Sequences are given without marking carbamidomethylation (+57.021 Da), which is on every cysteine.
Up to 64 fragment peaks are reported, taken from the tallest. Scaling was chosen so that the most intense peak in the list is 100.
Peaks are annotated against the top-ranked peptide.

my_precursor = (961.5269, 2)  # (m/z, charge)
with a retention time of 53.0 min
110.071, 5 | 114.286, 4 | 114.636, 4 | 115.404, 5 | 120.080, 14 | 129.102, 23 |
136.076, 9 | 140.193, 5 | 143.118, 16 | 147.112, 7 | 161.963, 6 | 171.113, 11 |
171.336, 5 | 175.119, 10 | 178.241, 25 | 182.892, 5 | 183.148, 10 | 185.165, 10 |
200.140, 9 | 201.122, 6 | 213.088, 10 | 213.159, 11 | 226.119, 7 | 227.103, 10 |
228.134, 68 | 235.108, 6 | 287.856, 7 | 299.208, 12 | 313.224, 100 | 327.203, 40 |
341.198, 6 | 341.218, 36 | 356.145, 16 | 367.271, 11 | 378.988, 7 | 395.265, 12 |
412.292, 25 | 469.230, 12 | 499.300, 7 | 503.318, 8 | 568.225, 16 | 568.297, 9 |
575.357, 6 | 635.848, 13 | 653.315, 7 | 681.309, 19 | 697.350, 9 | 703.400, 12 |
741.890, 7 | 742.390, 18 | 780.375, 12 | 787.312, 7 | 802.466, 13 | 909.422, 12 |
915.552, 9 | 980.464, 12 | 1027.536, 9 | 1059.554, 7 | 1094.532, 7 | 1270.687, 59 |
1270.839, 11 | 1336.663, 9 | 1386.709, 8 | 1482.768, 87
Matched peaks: y1 +K = 147.11 | y4 +LKD = 503.32 | y6 +EA = 703.40 | y7 +V = 802.47 | y8 +I = 915.55 | y11 +PEE = 1270.69 | y11^2+ = 635.85 | y13 +PD = 1482.77 | y13^2+ = 741.89 | b2 +LG = 171.11 | b3 +G = 228.13 | b4 +I = 341.22 | y1-H2O = 129.10 | a2 = 143.12 | a3 = 200.14 | a4 = 313.22 | internal GGIV = 327.20 | internal PEE = 356.15 | internal PEEI = 469.23 | internal PDPEE = 568.23 | internal PEEIV = 568.30 | internal PDPEEI = 681.31
Top candidate: LGGIVPDPEEIVEALKDK 0.99
Modifications: none; Elemental formula: C86H144N20O29; Calculated mass: 1921.0408 Da; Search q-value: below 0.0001

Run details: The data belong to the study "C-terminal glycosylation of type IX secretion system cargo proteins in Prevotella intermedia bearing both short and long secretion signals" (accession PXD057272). The analysed material came from Prevotella intermedia ATCC 25611 = DSM 20706. Conditions of this sample: strain: ATCC 25611; medium: brain-heart infusion and tryptic soy broth with hemin, vitamin K and cysteine; time: 24 h growth. Digestion enzyme: trypsin. Acquisition was done on Orbitrap Fusion Lumos.